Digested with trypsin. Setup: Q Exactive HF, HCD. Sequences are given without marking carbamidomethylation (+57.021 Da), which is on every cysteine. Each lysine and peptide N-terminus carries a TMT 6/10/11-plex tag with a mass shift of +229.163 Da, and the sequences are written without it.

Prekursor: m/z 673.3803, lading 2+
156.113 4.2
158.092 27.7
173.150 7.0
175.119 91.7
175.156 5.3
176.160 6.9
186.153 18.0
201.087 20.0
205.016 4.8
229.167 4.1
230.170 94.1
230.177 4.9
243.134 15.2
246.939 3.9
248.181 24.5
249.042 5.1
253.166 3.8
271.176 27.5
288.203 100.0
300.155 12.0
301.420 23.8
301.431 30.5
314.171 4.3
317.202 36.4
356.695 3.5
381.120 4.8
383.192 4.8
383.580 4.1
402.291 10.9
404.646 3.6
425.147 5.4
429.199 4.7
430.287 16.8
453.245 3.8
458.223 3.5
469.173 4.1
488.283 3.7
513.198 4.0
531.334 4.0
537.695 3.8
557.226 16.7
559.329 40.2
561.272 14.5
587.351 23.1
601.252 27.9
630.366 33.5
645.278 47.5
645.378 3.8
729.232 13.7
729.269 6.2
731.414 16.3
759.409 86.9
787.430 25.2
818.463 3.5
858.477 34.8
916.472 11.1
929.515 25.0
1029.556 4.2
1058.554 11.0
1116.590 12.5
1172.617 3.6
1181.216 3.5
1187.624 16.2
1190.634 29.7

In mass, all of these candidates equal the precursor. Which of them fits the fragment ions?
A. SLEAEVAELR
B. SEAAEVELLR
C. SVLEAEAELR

A fits best. The number of matched b and y ions is 15 for A, 5 for B and 8 for C.

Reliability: 99%
Ions assigned: 158.09 [y1-NH3]; 175.12 [y1]; 201.09 [internal EA]; 230.17 [cleaved tag]; 243.13 [internal LE]; 271.18 [y2-NH3]; 288.20 [y2]; 300.16 [internal AEV]; 314.17 [internal LEA]; 317.20 [b1]; 402.29 [a2]; 429.20 [internal EAEV]; 430.29 [b2]; 488.28 [y4]; 531.33 [a3]; 559.33 [b3]; 587.35 [y5]; 630.37 [b4]; 731.41 [a5]; 759.41 [b5]; 787.43 [y7]; 858.48 [b6]; 916.47 [y8]; 929.52 [b7]; 1029.56 [y9]; 1058.55 [b8]